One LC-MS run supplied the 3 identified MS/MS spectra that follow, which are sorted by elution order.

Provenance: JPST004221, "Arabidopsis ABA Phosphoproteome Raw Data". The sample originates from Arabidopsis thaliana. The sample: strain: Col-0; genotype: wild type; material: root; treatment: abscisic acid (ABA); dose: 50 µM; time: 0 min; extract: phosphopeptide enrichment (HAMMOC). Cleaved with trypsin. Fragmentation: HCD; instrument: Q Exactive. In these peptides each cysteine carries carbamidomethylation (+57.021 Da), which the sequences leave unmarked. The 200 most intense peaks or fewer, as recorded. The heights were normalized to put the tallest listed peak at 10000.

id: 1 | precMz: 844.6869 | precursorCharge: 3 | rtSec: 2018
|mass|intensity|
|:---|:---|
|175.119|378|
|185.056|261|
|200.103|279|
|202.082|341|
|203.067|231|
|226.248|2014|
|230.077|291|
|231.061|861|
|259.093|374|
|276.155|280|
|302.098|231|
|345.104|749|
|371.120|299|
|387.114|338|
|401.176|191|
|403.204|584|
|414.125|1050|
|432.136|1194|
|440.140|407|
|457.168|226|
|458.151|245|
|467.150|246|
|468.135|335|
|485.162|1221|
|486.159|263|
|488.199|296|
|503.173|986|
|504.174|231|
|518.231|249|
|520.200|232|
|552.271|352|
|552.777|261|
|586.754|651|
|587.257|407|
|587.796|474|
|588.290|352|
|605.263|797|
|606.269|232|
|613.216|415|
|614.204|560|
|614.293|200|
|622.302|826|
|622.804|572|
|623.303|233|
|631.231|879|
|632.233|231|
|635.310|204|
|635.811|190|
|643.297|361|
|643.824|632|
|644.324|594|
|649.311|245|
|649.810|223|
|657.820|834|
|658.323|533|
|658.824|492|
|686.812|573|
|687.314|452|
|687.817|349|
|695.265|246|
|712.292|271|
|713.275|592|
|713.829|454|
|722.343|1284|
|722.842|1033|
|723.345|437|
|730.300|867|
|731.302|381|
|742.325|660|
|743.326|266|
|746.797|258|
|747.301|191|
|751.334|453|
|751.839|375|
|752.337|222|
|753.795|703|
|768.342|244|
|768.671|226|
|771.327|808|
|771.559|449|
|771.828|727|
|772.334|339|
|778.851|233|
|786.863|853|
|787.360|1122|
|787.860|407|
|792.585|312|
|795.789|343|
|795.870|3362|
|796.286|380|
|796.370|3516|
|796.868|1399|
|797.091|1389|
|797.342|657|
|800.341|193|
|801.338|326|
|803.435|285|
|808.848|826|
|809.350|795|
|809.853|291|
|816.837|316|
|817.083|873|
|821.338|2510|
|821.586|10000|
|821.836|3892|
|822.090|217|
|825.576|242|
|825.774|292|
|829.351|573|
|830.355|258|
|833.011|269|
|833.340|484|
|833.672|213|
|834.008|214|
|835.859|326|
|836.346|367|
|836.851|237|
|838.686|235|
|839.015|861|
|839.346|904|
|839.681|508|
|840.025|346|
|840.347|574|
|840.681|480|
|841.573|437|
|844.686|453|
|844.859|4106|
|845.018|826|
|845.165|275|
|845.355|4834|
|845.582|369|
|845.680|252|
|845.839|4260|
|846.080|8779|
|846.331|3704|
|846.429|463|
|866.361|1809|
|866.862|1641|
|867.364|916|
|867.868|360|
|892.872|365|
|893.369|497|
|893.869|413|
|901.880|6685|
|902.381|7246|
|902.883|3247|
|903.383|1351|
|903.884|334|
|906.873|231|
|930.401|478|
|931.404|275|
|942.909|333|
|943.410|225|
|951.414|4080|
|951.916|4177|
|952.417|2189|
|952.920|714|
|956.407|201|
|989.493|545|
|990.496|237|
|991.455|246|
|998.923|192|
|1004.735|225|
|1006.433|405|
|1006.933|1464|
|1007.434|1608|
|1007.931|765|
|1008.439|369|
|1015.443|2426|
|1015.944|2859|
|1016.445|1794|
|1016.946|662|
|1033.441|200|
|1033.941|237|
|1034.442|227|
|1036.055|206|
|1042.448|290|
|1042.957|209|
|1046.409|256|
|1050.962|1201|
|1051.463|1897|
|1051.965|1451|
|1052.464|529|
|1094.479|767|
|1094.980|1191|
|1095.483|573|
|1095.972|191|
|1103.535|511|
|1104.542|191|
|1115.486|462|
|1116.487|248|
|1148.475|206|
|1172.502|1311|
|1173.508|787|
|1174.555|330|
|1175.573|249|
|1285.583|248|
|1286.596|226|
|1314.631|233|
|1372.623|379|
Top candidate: DDNSAQVADDESLGGQTSHSDNNR
Probability correct: 99%
Error: -0.2 ppm
Explained intensity: 49%
Matched peaks: 902.38 = y17++ isotope; 901.88 = y17++; 951.92 = y18++ isotope; 951.41 = y18++; 902.88 = y17++ 2nd isotope; 1015.94 = y19++ isotope; 1015.44 = y19++; 952.42 = y18++ 2nd isotope; 1051.46 = y20++ isotope; 866.36 = y16++; 1016.45 = y19++ 2nd isotope; 866.86 = y16++ isotope; 1007.43 = y19-NH3++ isotope; 1006.93 = y19-NH3++; 1051.97 = y20++ 2nd isotope; 903.38 = y17++ 3rd isotope; 1172.50 = y11; 485.16 = b5-H2O; 1050.96 = y20++; 432.14 = b4; 1094.98 = y21++ isotope; 414.13 = b4-H2O; 503.17 = b5; 867.36 = y16++ 2nd isotope; 839.35 = prec-NH3+++ isotope; 631.23 = b6; 730.30 = b7; 231.06 = b2; 839.02 = prec-NH3+++; 845.02 = prec+++ isotope; 808.85 = y15++; 605.26 = y5; 809.35 = y15++ isotope; 1173.51 = y11 isotope; 1094.48 = y21++; 1007.93 = y19-NH3++ 2nd isotope; 345.10 = b3; 952.92 = y18++ 3rd isotope; 1016.95 = y19++ 3rd isotope; 742.33 = y6; 586.75 = y11++; 713.28 = b7-NH3; 403.20 = y3; 686.81 = y13++; 1095.48 = y21++ 2nd isotope; 829.35 = y7; 614.20 = b6-NH3; 1052.46 = y20++ 3rd isotope; 839.68 = prec-NH3+++ 2nd isotope; 893.37 = y17-NH3++; 930.40 = y8; 1115.49 = y10; 751.33 = y14++; 844.69 = prec+++; 687.31 = y13++ isotope; 613.22 = b6-H2O; 893.87 = y17-NH3++ isotope; 587.26 = y11++ isotope; 1006.43 = y19-H2O++; 731.30 = b7 isotope; 1372.62 = y13; 175.12 = y1; 751.84 = y14++ isotope; 1008.44 = y19-NH3++ 3rd isotope; 892.87 = y17-H2O++; 643.30 = y12++; 867.87 = y16++ 3rd isotope; 687.82 = y13++ 2nd isotope; 202.08 = int. NS; 942.91 = y18-NH3++; 801.34 = b8; 809.85 = y15++ 2nd isotope; 230.08 = int. DN; 1042.45 = y20-NH3++; 200.10 = int. AQ; 931.40 = y8 isotope; 712.29 = b7-H2O; 743.33 = y6 isotope; 830.36 = y7 isotope; 518.23 = y4; 1116.49 = y10 isotope; 1285.58 = y12; 838.69 = prec-H2O+++; 606.27 = y5 isotope; 632.23 = b6 isotope; 302.10 = int. ADD; 203.07 = a2; 504.17 = b5 isotope; 1286.60 = y12 isotope; 943.41 = y18-NH3++ isotope; 752.34 = y14++ 2nd isotope; 1042.96 = y20-NH3++ isotope; 800.34 = y15-NH3++; 401.18 = int. NSAQ

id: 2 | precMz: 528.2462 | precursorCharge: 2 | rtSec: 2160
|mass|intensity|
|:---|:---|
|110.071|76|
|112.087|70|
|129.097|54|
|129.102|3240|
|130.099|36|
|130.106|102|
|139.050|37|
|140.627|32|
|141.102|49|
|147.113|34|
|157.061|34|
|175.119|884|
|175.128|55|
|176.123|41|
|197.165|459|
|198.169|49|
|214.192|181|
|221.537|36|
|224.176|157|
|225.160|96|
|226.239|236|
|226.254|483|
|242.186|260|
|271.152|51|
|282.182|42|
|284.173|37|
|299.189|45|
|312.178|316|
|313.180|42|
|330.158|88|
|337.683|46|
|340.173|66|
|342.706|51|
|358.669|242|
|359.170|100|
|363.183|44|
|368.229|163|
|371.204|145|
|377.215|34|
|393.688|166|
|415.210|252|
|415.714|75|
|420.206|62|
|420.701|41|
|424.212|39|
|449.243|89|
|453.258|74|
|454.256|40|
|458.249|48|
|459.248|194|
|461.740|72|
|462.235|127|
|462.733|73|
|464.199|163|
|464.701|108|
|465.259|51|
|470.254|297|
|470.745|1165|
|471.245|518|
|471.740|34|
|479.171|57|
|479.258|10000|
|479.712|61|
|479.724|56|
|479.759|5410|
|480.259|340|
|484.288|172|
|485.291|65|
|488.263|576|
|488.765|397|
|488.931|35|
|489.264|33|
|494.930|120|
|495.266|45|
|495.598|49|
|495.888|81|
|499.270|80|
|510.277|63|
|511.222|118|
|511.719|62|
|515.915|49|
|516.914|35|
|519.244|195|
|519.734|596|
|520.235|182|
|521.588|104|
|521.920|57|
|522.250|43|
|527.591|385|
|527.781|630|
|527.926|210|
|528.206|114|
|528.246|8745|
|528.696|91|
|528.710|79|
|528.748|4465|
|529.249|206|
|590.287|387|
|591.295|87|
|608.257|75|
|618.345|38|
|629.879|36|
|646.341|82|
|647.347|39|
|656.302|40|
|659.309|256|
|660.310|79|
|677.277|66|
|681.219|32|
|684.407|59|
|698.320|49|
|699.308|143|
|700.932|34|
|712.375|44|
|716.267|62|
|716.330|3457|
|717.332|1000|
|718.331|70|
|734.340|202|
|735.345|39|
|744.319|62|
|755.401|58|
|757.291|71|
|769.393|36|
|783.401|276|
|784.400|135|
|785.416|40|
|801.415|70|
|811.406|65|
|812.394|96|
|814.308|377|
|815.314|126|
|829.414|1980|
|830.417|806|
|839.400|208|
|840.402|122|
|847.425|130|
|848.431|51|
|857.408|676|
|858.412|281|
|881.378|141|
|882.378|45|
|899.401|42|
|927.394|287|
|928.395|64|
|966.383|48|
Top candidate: KIGS[Phospho]MFHR
Probability correct: 99%
Error: -0.5 ppm
Explained intensity: 74%
Matched peaks: 479.26 = prec-H3PO4++; 528.25 = prec++; 479.76 = prec-H3PO4++ isotope; 528.75 = prec++ isotope; 716.33 = y6-H3PO4; 829.41 = y7-H3PO4; 717.33 = y6-H3PO4 isotope; 175.12 = y1; 830.42 = y7-H3PO4 isotope; 519.73 = prec-NH3++; 590.29 = y4; 814.31 = y6; 480.26 = prec-H3PO4++ 2nd isotope; 312.18 = y2; 927.39 = y7; 783.40 = b7-H3PO4; 242.19 = b2; 659.31 = y5-H3PO4; 415.21 = y7-H3PO4++; 358.67 = y6-H3PO4++; 529.25 = prec++ 2nd isotope; 519.24 = prec-H2O++; 459.25 = y3; 520.24 = prec-NH3++ isotope; 214.19 = a2; 368.23 = b4-H3PO4; 464.20 = y7++; 224.18 = b2-H2O; 881.38 = b7; 784.40 = b7-H3PO4 isotope; 815.31 = y6 isotope; 464.70 = y7++ isotope; 359.17 = y6-H3PO4++ isotope; 225.16 = b2-NH3; 330.16 = y5-H3PO4++; 591.30 = y4 isotope; 646.34 = b6-H3PO4; 499.27 = b5-H3PO4; 660.31 = y5-H3PO4 isotope; 110.07 = immonium H; 415.71 = y7-H3PO4++ isotope; 757.29 = y5; 112.09 = immonium R-NH3; 718.33 = y6-H3PO4 2nd isotope; 928.40 = y7 isotope; 744.32 = b6; 882.38 = b7 isotope; 313.18 = y2 isotope; 282.18 = b3-NH3; 176.12 = y1 isotope; 647.35 = b6-H3PO4 isotope

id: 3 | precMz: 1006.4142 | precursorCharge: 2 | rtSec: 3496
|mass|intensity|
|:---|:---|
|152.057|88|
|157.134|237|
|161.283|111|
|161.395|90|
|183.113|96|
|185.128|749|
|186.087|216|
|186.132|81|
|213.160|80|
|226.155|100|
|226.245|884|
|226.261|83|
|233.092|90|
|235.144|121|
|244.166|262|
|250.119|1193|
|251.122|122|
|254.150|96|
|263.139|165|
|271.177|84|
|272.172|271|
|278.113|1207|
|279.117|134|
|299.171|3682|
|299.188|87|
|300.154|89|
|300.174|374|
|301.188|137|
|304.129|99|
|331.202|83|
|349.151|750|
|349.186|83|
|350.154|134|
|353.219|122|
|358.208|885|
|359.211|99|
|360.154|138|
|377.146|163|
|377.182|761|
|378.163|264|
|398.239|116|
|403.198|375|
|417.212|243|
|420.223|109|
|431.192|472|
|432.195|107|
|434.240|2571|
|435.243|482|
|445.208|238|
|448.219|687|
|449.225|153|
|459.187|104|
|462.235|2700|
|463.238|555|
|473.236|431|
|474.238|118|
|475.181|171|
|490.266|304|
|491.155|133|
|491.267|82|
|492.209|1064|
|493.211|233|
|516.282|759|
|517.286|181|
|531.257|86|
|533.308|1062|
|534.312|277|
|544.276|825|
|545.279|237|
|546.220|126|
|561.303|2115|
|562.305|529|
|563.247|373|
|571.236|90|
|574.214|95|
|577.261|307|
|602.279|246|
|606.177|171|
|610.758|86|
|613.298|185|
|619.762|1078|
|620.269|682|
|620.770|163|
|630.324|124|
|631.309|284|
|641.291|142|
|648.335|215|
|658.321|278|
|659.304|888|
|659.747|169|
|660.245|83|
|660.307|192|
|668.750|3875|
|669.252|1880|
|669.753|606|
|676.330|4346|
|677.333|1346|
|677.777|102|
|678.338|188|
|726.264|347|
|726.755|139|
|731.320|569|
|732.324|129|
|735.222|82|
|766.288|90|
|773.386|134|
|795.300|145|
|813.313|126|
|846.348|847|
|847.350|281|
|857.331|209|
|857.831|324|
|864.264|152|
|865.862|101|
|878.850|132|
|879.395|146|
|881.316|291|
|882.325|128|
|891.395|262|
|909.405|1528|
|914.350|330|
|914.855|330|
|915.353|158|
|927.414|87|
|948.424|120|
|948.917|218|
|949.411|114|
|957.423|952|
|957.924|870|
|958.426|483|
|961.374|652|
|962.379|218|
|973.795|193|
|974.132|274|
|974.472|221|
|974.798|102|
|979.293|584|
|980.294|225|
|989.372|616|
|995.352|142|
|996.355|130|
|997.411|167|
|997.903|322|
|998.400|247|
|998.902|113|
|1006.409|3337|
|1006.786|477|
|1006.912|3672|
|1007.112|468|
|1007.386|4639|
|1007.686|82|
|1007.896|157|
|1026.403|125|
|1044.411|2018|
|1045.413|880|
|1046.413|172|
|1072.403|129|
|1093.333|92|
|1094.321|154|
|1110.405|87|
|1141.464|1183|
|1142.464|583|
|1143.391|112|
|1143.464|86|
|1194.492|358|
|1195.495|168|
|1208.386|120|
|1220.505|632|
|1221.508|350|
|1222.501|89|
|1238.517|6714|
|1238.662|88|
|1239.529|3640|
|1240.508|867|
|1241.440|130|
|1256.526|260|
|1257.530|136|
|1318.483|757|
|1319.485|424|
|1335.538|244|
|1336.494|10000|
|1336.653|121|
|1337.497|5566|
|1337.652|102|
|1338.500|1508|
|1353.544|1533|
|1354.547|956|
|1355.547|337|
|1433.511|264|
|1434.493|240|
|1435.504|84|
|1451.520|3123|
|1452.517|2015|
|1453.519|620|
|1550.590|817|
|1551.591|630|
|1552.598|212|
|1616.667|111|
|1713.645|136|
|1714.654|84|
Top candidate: LANYVDPPT[Phospho]DDEEDGGPK
Probability correct: 99%
Error: +2.1 ppm
Explained intensity: 81%
Matched peaks: 1336.49 = y12; 1238.52 = y12-H3PO4; 1337.50 = y12 isotope; 676.33 = b6; 668.75 = y12++; 299.17 = b3; 1006.91 = prec++ isotope; 1239.53 = y12-H3PO4 isotope; 1006.41 = prec++; 1451.52 = y13; 462.24 = b4; 434.24 = a4; 561.30 = b5; 1044.41 = y10-H3PO4; 1452.52 = y13 isotope; 669.25 = y12++ isotope; 1353.54 = y13-H3PO4; 1338.50 = y12 2nd isotope; 677.33 = b6 isotope; 278.11 = int. NY; 250.12 = int. NY-CO; 1141.46 = y11-H3PO4; 619.76 = y12-H3PO4++; 492.21 = int. NYVD; 533.31 = a5; 1354.55 = y13-H3PO4 isotope; 957.42 = prec-H3PO4++; 659.30 = b6-NH3; 358.21 = y4; 1045.41 = y10-H3PO4 isotope; 957.92 = prec-H3PO4++ isotope; 846.35 = y8; 544.28 = b5-NH3; 1550.59 = y14; 377.18 = int. NYV; 1318.48 = y12-H2O; 349.15 = int. ANY; 185.13 = b2; 448.22 = int. ANYV; 620.27 = y12-H3PO4++ isotope; 961.37 = y9; 1551.59 = y14 isotope; 1453.52 = y13 2nd isotope; 669.75 = y12++ 2nd isotope; 1142.46 = y11-H3PO4 isotope; 731.32 = y7; 463.24 = b4 isotope; 562.31 = b5 isotope; 958.43 = prec-H3PO4++ 2nd isotope; 435.24 = a4 isotope; 473.24 = y5; 1319.49 = y12-H2O isotope; 300.17 = b3 isotope; 726.26 = y13++; 1355.55 = y13-H3PO4 2nd isotope; 914.35 = y16++; 914.86 = y16++ isotope; 857.83 = y15++ isotope; 997.90 = prec-NH3++; 847.35 = y8 isotope; 658.32 = b6-H2O; 534.31 = a5 isotope; 378.16 = int. YVD; 1433.51 = y13-H2O; 244.17 = y2; 998.40 = prec-NH3++ isotope; 602.28 = y6; 1434.49 = y13-NH3; 445.21 = b4-NH3; 157.13 = a2; 545.28 = b5-NH3 isotope; 493.21 = int. NYVD isotope; 962.38 = y9 isotope; 186.09 = int. AN; 648.34 = a6; 1552.60 = y14 2nd isotope; 857.33 = y15++; 660.31 = b6-NH3 isotope; 678.34 = b6 2nd isotope; 1046.41 = y10-H3PO4 2nd isotope; 606.18 = int. PPT[Phospho]DD; 659.75 = y12-H2O++; 997.41 = prec-H2O++; 263.14 = int. YV; 620.77 = y12-H3PO4++ 2nd isotope; 915.35 = y16++ 2nd isotope; 449.23 = int. ANYV isotope; 301.19 = y3; 1713.65 = y15; 773.39 = b7; 350.15 = int. ANY isotope; 279.12 = int. NY isotope; 491.16 = int. DPPT[Phospho]; 732.32 = y7 isotope; 251.12 = int. NY-CO isotope; 235.14 = int. YV-CO; 474.24 = y5 isotope; 998.90 = prec-NH3++ 2nd isotope; 226.16 = y2-H2O; 359.21 = y4 isotope; 571.24 = y11-H3PO4++; 1143.46 = y11-H3PO4 2nd isotope; 271.18 = a3; 1435.50 = y13-NH3 isotope; 1714.65 = y15 isotope; 660.25 = y12-H2O++ isotope; 735.22 = int. PPT[Phospho]DDE; 186.13 = b2 isotope